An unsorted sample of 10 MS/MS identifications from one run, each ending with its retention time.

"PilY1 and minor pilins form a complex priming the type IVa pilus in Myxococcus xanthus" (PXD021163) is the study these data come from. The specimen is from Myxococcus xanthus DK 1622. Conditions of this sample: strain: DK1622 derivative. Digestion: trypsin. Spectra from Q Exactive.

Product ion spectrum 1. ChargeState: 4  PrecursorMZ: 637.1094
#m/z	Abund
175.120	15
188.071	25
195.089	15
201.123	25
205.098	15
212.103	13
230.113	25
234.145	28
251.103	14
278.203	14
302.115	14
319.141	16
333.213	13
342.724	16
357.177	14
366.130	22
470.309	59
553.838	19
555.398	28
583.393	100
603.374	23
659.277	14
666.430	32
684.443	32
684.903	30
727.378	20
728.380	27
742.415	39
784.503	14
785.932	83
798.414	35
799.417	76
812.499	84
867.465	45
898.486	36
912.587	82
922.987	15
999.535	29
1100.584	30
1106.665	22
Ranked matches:
1) LRSLITQYSDYVGHPIKLQVSK [near certain]
Marked peaks: y2 = 234.145 | y3 = 333.213 | y8 = 912.587 | y10 = 1106.665 | y10(2+) = 553.838 | y11(2+) = 603.374 | y12(2+) = 684.903 | y13(2+) = 742.415 | y14(2+) = 785.932 | y15(2+) = 867.465 | b4 = 470.309 | b5 = 583.393 | b6 = 684.443 | b6(2+) = 342.724 | b7 = 812.499 | y16-17(2+) = 922.987 | b6-18 = 666.430 | a5 = 555.398 | a7 = 784.503 | internal GH = 195.089 | internal SL = 201.123 | internal TQ-18 = 212.103 | internal TQ = 230.113 | internal YS = 251.103 | internal YSD = 366.130
RT (min): 66.7

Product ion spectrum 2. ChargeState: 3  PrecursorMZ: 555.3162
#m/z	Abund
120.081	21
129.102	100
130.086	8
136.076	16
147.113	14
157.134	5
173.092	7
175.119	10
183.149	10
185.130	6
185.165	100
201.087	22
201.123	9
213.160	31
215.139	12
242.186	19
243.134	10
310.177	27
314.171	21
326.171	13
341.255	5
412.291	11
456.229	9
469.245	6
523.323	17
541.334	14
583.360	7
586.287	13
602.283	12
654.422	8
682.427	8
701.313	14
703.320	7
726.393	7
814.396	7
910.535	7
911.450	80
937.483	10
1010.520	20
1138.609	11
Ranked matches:
1) VLEALKVPLDFEYK [near certain]
Marked peaks: y1 = 147.113 | y2 = 310.177 | y4 = 586.287 | y5 = 701.313 | y6 = 814.396 | y7 = 911.450 | y7(2+) = 456.229 | y8 = 1010.520 | y9 = 1138.609 | y12(2+) = 726.393 | b2 = 213.160 | b6 = 654.422 | y1-18 = 129.102 | y1-17 = 130.086 | a2 = 185.165 | internal AL-28 = 157.134 | internal EA-28 = 173.092 | internal AL = 185.130 | internal EA = 201.087 | internal LE-28 = 215.139 | internal LK = 242.186 | internal LE = 243.134 | internal LEA = 314.171 | internal PLD = 326.171 | internal LKV = 341.255 | internal ALKV = 412.291 | internal PLDFE = 602.283 | F immonium = 120.081 | Y immonium = 136.076
RT (min): 82.1

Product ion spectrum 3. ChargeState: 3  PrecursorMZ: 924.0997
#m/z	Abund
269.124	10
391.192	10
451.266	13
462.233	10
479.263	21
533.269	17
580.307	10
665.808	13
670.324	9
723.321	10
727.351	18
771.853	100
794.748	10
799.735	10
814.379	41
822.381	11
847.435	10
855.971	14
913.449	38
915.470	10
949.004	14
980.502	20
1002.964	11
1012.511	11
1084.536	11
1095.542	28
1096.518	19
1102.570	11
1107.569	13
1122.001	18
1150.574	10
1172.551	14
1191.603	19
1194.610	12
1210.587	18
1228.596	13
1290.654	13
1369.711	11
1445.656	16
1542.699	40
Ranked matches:
1) GPGGPITWVDFTPDGTC[+57.0215]VVSGHAASER [near certain]
Marked peaks: y3 = 391.192 | y4 = 462.233 | y5 = 533.269 | y6 = 670.324 | y7 = 727.351 | y8 = 814.379 | y9 = 913.449 | y10 = 1012.511 | y11 = 1172.551 | y13(2+) = 665.808 | y14 = 1445.656 | y14(2+) = 723.321 | y15 = 1542.699 | y15(2+) = 771.853 | y16(2+) = 822.381 | y19(2+) = 1002.964 | b4 = 269.124 | b6 = 479.263 | b7 = 580.307 | b10 = 980.502 | b12 = 1228.596 | b9-18 = 847.435 | b12-18 = 1210.587 | a6 = 451.266
RT (min): 80.0

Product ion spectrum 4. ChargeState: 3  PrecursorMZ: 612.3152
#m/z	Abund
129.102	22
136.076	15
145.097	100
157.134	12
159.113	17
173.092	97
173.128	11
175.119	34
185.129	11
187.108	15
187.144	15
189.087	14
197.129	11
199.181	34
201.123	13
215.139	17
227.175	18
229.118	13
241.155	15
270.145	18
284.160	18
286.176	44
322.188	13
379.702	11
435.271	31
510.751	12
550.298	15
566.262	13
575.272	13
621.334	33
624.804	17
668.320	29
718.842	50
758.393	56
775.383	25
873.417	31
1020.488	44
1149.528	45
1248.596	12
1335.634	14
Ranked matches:
1) TAILTSVEFDHADIFR [near certain]
Marked peaks: y1 = 175.119 | y2 = 322.188 | y3 = 435.271 | y4 = 550.298 | y5 = 621.334 | y6 = 758.393 | y6(2+) = 379.702 | y7 = 873.417 | y8 = 1020.488 | y8(2+) = 510.751 | y9 = 1149.528 | y9(2+) = 575.272 | y10 = 1248.596 | y10(2+) = 624.804 | y11 = 1335.634 | y11(2+) = 668.320 | y12(2+) = 718.842 | y13(2+) = 775.383 | b2 = 173.092 | b3 = 286.176 | y9-18(2+) = 566.262 | a2 = 145.097 | internal AI-28 = 157.134 | internal SV-28 = 159.113 | internal AI = 185.129 | internal SV = 187.108 | internal LT-28 = 187.144 | internal TS = 189.087 | internal LT-18 = 197.129 | internal IL-28 = 199.181 | internal VE-28 = 201.123 | internal LT = 215.139 | internal IL = 227.175 | internal VE = 229.118
RT (min): 80.2

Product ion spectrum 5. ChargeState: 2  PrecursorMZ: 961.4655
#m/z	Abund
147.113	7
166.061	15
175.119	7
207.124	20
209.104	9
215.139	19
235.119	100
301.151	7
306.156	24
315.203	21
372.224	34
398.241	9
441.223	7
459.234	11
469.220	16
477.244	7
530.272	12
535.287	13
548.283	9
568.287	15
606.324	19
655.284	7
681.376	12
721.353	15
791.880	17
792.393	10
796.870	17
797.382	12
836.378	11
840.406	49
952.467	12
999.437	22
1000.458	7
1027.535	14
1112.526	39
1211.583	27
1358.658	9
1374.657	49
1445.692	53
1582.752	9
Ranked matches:
1) EIPHAYVLYDDAYGPAK [very likely]
Marked peaks: y1 = 147.113 | y3 = 315.203 | y4 = 372.224 | y5 = 535.287 | y6 = 606.324 | y7 = 721.353 | y8 = 836.378 | y9 = 999.437 | y10 = 1112.526 | y11 = 1211.583 | y12 = 1374.657 | y13 = 1445.692 | y14 = 1582.752 | y14(2+) = 791.880 | y15(2+) = 840.406 | b4 = 477.244 | b5 = 548.283 | b4-18 = 459.234 | b5-18 = 530.272 | a2 = 215.139 | precursor-18(2+) = 952.467 | internal PH-28 = 207.124 | internal HA = 209.104 | internal PH = 235.119 | internal PHA = 306.156 | internal PHAY = 469.220 | internal PHAYV = 568.287 | internal PHAYVL = 681.376
RT (min): 58.0

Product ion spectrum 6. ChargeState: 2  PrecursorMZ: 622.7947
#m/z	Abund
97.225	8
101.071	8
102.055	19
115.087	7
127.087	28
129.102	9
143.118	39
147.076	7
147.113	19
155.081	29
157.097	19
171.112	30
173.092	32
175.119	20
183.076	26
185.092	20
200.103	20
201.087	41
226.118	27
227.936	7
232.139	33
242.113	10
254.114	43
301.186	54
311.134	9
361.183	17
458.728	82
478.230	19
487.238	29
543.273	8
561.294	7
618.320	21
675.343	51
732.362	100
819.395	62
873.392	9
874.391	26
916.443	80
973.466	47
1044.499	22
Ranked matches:
1) EAAGPSGGGTVEGR [near certain]
Marked peaks: y1 = 175.119 | y2 = 232.139 | y3 = 361.183 | y5 = 561.294 | y6 = 618.320 | y7 = 675.343 | y8 = 732.362 | y9 = 819.395 | y10 = 916.443 | y10(2+) = 458.728 | y11 = 973.466 | y11(2+) = 487.238 | y12 = 1044.499 | b2 = 201.087 | y11-18(2+) = 478.230 | b2-18 = 183.076 | b3-18 = 254.114 | b4-18 = 311.134 | a1 = 102.055 | a2 = 173.092 | internal GP-28 = 127.087 | internal GP = 155.081 | internal PS-28 = 157.097 | internal PS = 185.092 | internal AAG = 200.103 | internal AGP = 226.118 | internal GPS = 242.113
RT (min): 9.9

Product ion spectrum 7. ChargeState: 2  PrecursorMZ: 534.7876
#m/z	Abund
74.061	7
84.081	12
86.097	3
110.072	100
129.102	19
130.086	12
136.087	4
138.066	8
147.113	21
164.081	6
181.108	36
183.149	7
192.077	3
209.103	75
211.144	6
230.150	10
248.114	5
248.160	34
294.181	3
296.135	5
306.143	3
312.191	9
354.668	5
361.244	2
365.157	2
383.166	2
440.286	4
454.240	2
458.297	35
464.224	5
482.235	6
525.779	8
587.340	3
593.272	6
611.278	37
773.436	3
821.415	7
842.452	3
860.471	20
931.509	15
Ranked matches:
1) HASSVEPLTK [near certain]
Marked peaks: y1 = 147.113 | y2 = 248.160 | y3 = 361.244 | y4 = 458.297 | y5 = 587.340 | y7 = 773.436 | y8 = 860.471 | y9 = 931.509 | b2 = 209.103 | b3 = 296.135 | b4 = 383.166 | b5 = 482.235 | b6 = 611.278 | b6(2+) = 306.143 | b7(2+) = 354.668 | b8 = 821.415 | y1-18 = 129.102 | y1-17 = 130.086 | y2-18 = 230.150 | y4-18 = 440.286 | b4-18 = 365.157 | b5-18 = 464.224 | b6-18 = 593.272 | a2 = 181.108 | a5 = 454.240 | precursor-18(2+) = 525.779 | internal PL-28 = 183.149 | internal PL = 211.144 | internal PLT-18 = 294.181 | internal PLT = 312.191 | T immonium = 74.061 | K-17 immonium = 84.081 | L/I immonium = 86.097 | H immonium = 110.072
RT (min): 12.5

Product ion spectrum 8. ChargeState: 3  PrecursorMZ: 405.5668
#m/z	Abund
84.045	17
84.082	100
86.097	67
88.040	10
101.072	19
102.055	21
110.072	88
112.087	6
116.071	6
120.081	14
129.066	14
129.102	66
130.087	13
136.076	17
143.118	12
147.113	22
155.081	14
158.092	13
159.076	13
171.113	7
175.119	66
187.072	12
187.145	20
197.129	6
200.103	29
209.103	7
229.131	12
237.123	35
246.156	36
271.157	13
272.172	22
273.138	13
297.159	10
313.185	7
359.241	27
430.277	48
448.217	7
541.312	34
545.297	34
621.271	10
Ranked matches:
1) KKVENADALAR [near certain]
Marked peaks: y1 = 175.119 | y2 = 246.156 | y3 = 359.241 | y4 = 430.277 | b2(2+) = 129.102 | y1-17 = 158.092 | y2-17 = 229.131 | E-18 immonium = 84.045 | K-17 immonium = 84.082 | L/I immonium = 86.097 | D immonium = 88.040 | E immonium = 102.055 | R-17 immonium = 112.087
RT (min): 8.2

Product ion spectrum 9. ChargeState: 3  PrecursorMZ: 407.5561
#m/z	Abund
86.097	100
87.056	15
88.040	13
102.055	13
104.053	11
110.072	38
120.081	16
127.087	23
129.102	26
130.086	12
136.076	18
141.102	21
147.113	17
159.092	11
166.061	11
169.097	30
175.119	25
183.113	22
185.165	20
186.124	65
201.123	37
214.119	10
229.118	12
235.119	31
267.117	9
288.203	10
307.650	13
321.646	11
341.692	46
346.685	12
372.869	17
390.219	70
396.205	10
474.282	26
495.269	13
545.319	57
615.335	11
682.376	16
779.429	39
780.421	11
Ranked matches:
1) NVEVPHAWLR [near certain]
Marked peaks: y1 = 175.119 | y2 = 288.203 | y3 = 474.282 | y4 = 545.319 | y5 = 682.376 | y5(2+) = 341.692 | y6 = 779.429 | y6(2+) = 390.219 | b2 = 214.119 | y8-18(2+) = 495.269 | a1 = 87.056 | a2 = 186.124 | internal VE-28 = 201.123 | internal VE = 229.118 | internal PH = 235.119 | L/I immonium = 86.097 | E immonium = 102.055 | H immonium = 110.072 | W immonium = 159.092
RT (min): 50.2

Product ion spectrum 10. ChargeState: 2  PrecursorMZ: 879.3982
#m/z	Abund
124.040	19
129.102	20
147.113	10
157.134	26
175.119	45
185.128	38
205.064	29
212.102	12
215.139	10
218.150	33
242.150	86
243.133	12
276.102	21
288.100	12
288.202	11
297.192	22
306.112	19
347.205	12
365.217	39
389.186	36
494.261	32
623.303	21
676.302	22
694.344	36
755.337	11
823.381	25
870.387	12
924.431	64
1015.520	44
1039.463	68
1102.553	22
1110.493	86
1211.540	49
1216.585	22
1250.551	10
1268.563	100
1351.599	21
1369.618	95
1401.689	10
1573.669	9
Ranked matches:
1) LAGM[+15.9949]TGTADTEAEEFAK [near certain]
Marked peaks: y1 = 147.113 | y2 = 218.150 | y3 = 365.217 | y4 = 494.261 | y5 = 623.303 | y6 = 694.344 | y7 = 823.381 | y8 = 924.431 | y9 = 1039.463 | y10 = 1110.493 | y11 = 1211.540 | y12 = 1268.563 | y13 = 1369.618 | y15 = 1573.669 | b2 = 185.128 | b3 = 242.150 | b4 = 389.186 | y1-18 = 129.102 | y12-18 = 1250.551 | y13-18 = 1351.599 | y13-18(2+) = 676.302 | a2 = 157.134 | precursor-18(2+) = 870.387 | internal GM[+15.9949] = 205.064 | internal AGM[+15.9949] = 276.102 | internal GM[+15.9949]T-18 = 288.100 | internal GM[+15.9949]T = 306.112
Likely interfering peptide: ELLNANSPSGAQEVTAR/2 at m/z 878.94, with y1 = 175.119 | b2 = 243.133 | y3 = 347.205 | y10 = 1015.520 | y11 = 1102.553 | y12 = 1216.585
RT (min): 38.3